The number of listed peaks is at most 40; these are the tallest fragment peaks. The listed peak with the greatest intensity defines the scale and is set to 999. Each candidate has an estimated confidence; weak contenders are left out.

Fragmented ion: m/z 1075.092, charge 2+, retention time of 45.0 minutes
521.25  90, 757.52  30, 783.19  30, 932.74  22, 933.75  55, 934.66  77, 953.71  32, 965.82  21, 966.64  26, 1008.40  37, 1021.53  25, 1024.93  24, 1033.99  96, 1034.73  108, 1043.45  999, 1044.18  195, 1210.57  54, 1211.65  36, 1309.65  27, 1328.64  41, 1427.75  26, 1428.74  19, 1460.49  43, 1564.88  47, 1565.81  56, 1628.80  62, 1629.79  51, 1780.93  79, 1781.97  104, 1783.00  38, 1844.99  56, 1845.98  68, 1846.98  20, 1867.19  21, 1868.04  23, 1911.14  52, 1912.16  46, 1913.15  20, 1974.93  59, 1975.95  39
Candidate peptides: {"(+304.21)-TDK(+304.21)VFEVM(+15.99)LATDR": "90%"}
Formula: C80[13C]14H157N23[15N]2O29S
Source protein: Protein-L-isoaspartate(D-aspartate) O-methyltransferase (Pcmt1, P22062)
Location: 25-37
Precursor neutral mass: 2148.169 Da
Order not shown by the fragments: T1-D2, V4-E6, M8-D12
Interpreted peaks: 1628.80 y11; 521.25 b2; 953.71 b3; 1328.64 b6; 1427.75 b7; 1974.93 b12; 1034.73 b4-H2O; 1428.74 b7 isotope; 1629.79 y11 isotope; 1975.95 b12 isotope

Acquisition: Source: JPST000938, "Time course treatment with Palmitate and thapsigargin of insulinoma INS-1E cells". Sample origin: Rattus rattus. Conditions of this sample: material: INS-1E insulinoma cells; strain: INS-1E. Digest: trypsin. Instrument and fragmentation method: LTQ Orbitrap Velos, CID. Fragments were measured at unit resolution, so match them within 0.5 m/z.